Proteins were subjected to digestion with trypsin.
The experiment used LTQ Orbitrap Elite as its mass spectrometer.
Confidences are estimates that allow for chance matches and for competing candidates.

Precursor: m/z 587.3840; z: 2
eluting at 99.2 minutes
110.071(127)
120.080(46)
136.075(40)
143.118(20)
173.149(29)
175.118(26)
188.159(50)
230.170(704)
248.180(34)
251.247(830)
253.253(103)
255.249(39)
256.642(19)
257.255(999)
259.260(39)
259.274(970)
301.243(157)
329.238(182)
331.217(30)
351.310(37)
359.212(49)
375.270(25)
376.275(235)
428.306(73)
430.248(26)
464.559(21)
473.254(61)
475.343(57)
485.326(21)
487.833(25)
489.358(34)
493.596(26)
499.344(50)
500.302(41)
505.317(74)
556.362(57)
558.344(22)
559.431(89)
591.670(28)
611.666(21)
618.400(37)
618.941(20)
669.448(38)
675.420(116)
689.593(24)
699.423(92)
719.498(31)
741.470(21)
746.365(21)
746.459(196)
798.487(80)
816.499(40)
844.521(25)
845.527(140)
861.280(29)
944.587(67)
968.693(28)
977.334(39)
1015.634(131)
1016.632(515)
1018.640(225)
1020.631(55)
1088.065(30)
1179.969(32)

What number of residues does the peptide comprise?
7 residues in total.

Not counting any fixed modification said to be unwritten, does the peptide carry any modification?
Yes, this peptide carries a TMT 6/10/11-plex tag on the N-terminus and a TMT 6/10/11-plex tag on K7.

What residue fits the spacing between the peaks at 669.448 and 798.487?
With a residue mass of 129.043, glutamate (E) matches the gap of 129.039.

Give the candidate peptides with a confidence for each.
- (tmt)-VVAGLEK(tmt): firm

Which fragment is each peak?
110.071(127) [unknown]
120.080(46) [unknown]
136.075(40) [unknown]
143.118(20) [unknown]
173.149(29) [unknown]
175.118(26) [unknown]
188.159(50) [unknown]
230.170(704) [cleaved tag]
248.180(34) [unknown]
251.247(830) [unknown]
253.253(103) [unknown]
255.249(39) [unknown]
256.642(19) [unknown]
257.255(999) [unknown]
259.260(39) [unknown]
259.274(970) [unknown]
301.243(157) [a1]
329.238(182) [b1]
331.217(30) [unknown]
351.310(37) [unknown]
359.212(49) [unknown]
375.270(25) [unknown]
376.275(235) [y1]
428.306(73) [b2]
430.248(26) [unknown]
464.559(21) [unknown]
473.254(61) [unknown]
475.343(57) [unknown]
485.326(21) [unknown]
487.833(25) [unknown]
489.358(34) [unknown]
493.596(26) [unknown]
499.344(50) [b3]
500.302(41) [unknown]
505.317(74) [y2]
556.362(57) [b4]
558.344(22) [unknown]
559.431(89) [unknown]
591.670(28) [unknown]
611.666(21) [unknown]
618.400(37) [y3]
618.941(20) [unknown]
669.448(38) [b5]
675.420(116) [y4]
689.593(24) [unknown]
699.423(92) [unknown]
719.498(31) [unknown]
741.470(21) [unknown]
746.365(21) [unknown]
746.459(196) [y5]
798.487(80) [b6]
816.499(40) [unknown]
844.521(25) [unknown]
845.527(140) [y6]
861.280(29) [unknown]
944.587(67) [unknown]
968.693(28) [unknown]
977.334(39) [unknown]
1015.634(131) [unknown]
1016.632(515) [unknown]
1018.640(225) [unknown]
1020.631(55) [unknown]
1088.065(30) [unknown]
1179.969(32) [unknown]

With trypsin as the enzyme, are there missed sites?
None present.

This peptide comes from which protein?
AFG3 family protein (MGAL_10B040840, A0A8B6DJM9), residues 532 to 538.